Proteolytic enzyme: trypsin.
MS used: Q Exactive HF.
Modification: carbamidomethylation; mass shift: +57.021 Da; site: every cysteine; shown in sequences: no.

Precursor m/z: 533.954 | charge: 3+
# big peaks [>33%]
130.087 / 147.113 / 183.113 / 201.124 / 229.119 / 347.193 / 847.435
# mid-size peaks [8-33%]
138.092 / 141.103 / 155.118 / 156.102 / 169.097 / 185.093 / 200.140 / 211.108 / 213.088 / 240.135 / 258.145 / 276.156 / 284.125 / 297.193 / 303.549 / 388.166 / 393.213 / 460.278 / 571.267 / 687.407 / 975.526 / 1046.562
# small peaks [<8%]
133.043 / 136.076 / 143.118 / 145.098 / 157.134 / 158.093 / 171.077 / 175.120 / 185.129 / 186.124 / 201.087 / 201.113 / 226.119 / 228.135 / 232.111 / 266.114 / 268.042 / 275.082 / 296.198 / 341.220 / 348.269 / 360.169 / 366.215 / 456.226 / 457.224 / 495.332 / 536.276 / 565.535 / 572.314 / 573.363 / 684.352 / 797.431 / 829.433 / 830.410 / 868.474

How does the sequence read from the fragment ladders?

The uncharged mass of the precursor at m/z 533.954 (3+) is 1598.840 Da.

y ions, from the C-terminus, starting at water plus a proton (19.018):
y1 147.113: +128.095 = K
y2 276.156: +129.043 = E
y3 347.193: +71.037 = A
y4 460.278: +113.085 = L/I
y5 573.363: +113.085 = L/I
y6 687.407: +114.044 = N
y7 847.435: +160.028 = C(+57.02)
y8 975.526: +128.091 = K
y9 1046.562: +71.036 = A
Taking the last y ion from MH+ leaves 553.29 = unidentified residues

Putting the steps together: <gap 553.29>AKCNLLAEK. This is not a full sequence. Read L as L or I.

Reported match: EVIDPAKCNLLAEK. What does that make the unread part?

553.29 = EVIDP (calculated 553.275)
Its calculated mass is 1598.834 Da, and the precursor gives 1598.840.

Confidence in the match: near certain
Peak labels: 130.087: y1-NH3, 133.043: imm. C(cam), 141.103: int. PA-CO, 147.113: y1, 157.134: int. LA-CO, 169.097: int. PA, 185.093: int. DP-CO, 185.129: int. LA, 200.140: int. AK, 201.087: int. AE, 201.124: a2, 211.108: b2-H2O, 213.088: int. DP, 228.135: int. NL, 229.119: b2, 258.145: y2-H2O, 275.082: int. CN, 276.156: y2, 284.125: int. DPA, 297.193: int. PAK, 341.220: int. NLL, 347.193: y3, 360.169: int. AKC, 388.166: int. CNL, 457.224: int. PAKC, 460.278: y4, 536.276: b5-H2O, 571.267: int. PAKCN, 572.314: y10++, 573.363: y5, 684.352: int. PAKCNL, 687.407: y6, 829.433: y7-H2O, 830.410: y7-NH3, 847.435: y7, 975.526: y8, 1046.562: y9